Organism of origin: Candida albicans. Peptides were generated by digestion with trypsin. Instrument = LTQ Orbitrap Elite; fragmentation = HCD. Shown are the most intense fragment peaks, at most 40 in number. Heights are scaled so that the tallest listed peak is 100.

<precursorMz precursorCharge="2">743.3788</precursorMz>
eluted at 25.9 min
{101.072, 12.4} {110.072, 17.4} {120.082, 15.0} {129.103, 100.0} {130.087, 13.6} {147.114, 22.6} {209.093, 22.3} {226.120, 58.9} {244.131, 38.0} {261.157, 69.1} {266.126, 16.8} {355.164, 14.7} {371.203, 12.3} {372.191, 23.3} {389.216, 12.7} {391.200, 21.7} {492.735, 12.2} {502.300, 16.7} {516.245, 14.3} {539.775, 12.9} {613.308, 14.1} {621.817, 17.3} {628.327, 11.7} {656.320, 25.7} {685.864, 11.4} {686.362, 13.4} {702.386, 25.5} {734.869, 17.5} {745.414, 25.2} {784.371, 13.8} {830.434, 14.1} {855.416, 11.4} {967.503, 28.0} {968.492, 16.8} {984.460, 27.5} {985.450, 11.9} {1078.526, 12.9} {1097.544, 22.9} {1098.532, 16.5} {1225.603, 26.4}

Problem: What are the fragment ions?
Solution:
ion	m/z
y1	147.114
y2	261.157
y3	389.216
y4	502.300
y6	702.386
y7	830.434
y8	967.503
y10++	621.817
y11++	685.864
b2	244.131
b3	391.200
b5	656.320
b6	784.371
b7	855.416
b8	984.460
b8++	492.735
b9	1097.544
b10	1225.603
b10++	613.308
y1-H2O	129.103
y1-NH3	130.087
y3-H2O	371.203
y3-NH3	372.191
y9-NH3	1078.526
y9-NH3++	539.775
b2-H2O	226.120
a5	628.327
parent-NH3++	734.869
int(QH)	266.126
Imm-Q	101.072
Imm-H	110.072
Imm-F	120.082
y11++ isotope	686.362

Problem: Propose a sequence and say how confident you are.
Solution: DKFQHQAELQNK
Confidence: 99%

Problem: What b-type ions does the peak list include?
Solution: b2, b3, b5, b6, b7, b8, b9 and b10.

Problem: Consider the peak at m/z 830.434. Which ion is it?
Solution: m/z 830.434 is identified as y7, representing the last 7 residues (QAELQNK), charge 1+.

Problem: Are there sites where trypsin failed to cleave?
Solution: missed=1; after K2.

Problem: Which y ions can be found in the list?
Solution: y1, y2, y3, y4, y6, y7, y8, y10 and y11.